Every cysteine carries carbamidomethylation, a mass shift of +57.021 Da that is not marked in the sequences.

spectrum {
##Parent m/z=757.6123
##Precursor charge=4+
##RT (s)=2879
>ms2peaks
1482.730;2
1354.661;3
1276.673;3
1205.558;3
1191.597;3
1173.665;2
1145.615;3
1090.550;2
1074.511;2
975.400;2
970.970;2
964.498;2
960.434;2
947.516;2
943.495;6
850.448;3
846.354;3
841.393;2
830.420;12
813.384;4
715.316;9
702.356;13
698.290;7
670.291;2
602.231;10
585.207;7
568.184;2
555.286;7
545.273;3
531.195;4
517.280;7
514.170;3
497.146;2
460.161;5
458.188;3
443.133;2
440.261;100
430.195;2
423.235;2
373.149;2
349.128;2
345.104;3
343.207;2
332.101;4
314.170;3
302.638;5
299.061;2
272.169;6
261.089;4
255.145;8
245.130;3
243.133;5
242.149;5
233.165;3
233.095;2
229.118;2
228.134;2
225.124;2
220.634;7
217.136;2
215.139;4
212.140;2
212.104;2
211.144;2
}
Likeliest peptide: CGNQAAIMELDDNLKYTFLQFDPAPR (confidence 99%)
Chemical formula: C133H203N35O42S2; Intensity explained: 80%; Bonds covered: 17 of 25; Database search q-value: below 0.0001
Assigned peaks: 272.169 y2, 343.207 y3, 440.261 y4, 220.634 y4^2, 555.286 y5, 702.356 y6, 830.420 y7, 943.495 y8, 1090.550 y9, 1191.597 y10, 1354.661 y11, 332.101 b3, 460.161 b4, 531.195 b5, 602.231 b6, 715.316 b7, 846.354 b8, 975.400 b9, 255.145 y2-NH3, 423.235 y4-NH3, 813.384 y7-NH3, 443.133 b4-NH3, 514.170 b5-NH3, 585.207 b6-NH3, 698.290 b7-NH3, 960.434 b17-H2O^2, 215.139 int(EL-CO), 217.136 int(IM-CO), 225.124 int(EL-H2O), 228.134 int(NL), 229.118 int(LD), 233.095 int(ME-CO), 242.149 int(LQ), 243.133 int(EL), 245.130 int(IM), 261.089 int(ME), 345.104 int(DDN), 458.188 int(LDDN)

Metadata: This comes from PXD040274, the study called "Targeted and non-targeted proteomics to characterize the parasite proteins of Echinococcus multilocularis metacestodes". The sample was sourced from Echinococcus multilocularis. Experimental condition: material: metacestode vesicle tissue; method: nanoLC C18, Q Exactive, data-dependent label-free. The proteins underwent trypsin digestion. MS2 fragmentation method: HCD.